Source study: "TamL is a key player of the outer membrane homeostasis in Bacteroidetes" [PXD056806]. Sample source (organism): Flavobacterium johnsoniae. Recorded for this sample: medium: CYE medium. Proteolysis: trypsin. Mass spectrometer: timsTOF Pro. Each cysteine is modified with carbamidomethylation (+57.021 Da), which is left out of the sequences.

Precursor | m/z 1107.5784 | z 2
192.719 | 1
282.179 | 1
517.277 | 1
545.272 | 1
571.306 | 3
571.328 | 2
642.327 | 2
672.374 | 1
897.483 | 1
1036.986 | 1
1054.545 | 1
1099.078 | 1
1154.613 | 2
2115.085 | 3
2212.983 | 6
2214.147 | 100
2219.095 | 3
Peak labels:
y5	571.306
y10	1154.613
y19	2115.085
b5	545.272
b6 +P	642.327
b9 +ALA	897.483
a5	517.277
parent-NH3^2+	1099.078
parent	2214.147
Candidates:
1. VPSNFPALAYNIELNPPTEK (probable, 90%)
Modified residues: none; Formula: C102H156N24O31; Calculated mass: 2213.1368 Da; Error: +2.4 ppm; Bond coverage: 6 of 19; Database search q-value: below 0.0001; Source protein: Cytochrome c peroxidase (SAMN05444388_102589, A0A1M6WM85); Species: Flavobacterium johnsoniae